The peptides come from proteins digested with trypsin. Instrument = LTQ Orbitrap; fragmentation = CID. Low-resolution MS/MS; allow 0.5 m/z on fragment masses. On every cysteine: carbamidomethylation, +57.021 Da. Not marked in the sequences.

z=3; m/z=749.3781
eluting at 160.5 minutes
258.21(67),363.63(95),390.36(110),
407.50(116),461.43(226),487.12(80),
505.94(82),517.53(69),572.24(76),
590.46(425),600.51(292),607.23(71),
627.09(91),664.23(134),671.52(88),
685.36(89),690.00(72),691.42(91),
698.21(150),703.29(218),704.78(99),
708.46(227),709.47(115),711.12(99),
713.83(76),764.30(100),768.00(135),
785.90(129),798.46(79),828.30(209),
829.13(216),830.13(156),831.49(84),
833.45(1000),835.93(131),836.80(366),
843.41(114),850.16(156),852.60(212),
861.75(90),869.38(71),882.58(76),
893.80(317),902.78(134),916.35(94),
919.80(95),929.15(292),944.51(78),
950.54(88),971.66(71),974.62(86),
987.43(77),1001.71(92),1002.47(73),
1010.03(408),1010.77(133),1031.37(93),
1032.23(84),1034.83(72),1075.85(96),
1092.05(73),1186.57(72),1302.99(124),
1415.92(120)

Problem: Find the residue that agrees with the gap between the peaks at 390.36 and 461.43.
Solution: Measured gap 71.07 versus residue mass 71.04: a match to alanine (A).

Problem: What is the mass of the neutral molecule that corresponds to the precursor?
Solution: 2245.112 Da, found by subtracting 1.00728 from the m/z and multiplying the difference by 3.

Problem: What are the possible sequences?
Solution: VQQMIGQMDSLLAQLEADQK
Probability: 99%

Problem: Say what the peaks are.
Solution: 390.36 (y3), 461.43 (y4), 590.46 (y5), 600.51 (b5), 664.23 (b12-H2O 2+), 708.46 (b13 2+), 829.13 (b15 2+), 831.49 (y7), 893.80 (b16 2+), 929.15 (b17 2+), 1010.03 (y18 2+), 1415.92 (b13)

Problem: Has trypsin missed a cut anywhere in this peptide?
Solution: None present.

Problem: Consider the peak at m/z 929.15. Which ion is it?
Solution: Assignment for m/z 929.15: b17 2+, i.e. the first 17 residues (VQQMIGQMDSLLAQLEA), charge 2+.

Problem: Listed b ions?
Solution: b5, b13, b15, b16 and b17.

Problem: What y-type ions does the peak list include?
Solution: y3, y4, y5, y7 and y18.